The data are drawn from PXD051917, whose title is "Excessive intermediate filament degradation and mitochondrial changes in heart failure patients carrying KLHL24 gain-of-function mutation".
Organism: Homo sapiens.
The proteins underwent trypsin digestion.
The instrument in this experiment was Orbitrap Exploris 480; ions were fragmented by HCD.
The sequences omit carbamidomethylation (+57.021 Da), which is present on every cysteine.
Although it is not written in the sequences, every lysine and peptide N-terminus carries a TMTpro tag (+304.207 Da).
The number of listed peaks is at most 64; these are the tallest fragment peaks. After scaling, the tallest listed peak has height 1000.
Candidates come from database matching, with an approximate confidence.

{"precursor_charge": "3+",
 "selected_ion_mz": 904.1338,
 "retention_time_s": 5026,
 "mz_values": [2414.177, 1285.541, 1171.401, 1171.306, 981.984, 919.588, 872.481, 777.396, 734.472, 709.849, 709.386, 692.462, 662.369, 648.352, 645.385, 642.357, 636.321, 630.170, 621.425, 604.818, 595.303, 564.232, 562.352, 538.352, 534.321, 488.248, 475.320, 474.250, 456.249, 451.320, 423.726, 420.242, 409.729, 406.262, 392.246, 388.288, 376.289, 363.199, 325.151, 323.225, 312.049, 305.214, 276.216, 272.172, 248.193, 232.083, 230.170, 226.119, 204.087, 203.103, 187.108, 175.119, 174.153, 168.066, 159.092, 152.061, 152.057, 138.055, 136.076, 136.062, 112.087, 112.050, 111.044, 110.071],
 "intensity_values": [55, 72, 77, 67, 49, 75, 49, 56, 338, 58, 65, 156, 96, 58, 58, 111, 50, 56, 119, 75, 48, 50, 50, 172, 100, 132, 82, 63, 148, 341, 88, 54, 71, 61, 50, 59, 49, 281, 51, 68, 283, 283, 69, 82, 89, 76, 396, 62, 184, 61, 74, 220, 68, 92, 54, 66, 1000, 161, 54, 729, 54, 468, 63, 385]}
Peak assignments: {"451.320": "y1 +K", "538.352": "y2 +S", "734.472": "y4 +PV", "475.320": "b2 +AV", "562.352": "b3 +S", "709.386": "b4 +M[+15.9949]", "423.726": "b5++ +H", "488.248": "b6++ +E", "709.849": "b10++", "645.385": "b4-CH4SO", "636.321": "b9-H2O++", "110.071": "imm. H", "305.214": "cleaved tag"}
Putative peptide: AVSM[+15.9949]HEVNTEVTENDPVSK, 99%
Modifications: oxidation on M4 | Formula: C102[13C]14H190N26[15N]4O41S | Monoisotopic mass: 2709.3777 Da | Error: +0.7 ppm | Cleavages seen: 9 of 18 | From protein: Sodium/calcium exchanger 1 (SLC8A1, P32418) | Position in protein: 390-408 | Taxon: Homo sapiens | Order not shown by the fragments: A1-V2, V7-E10, V11-D15, P16-V17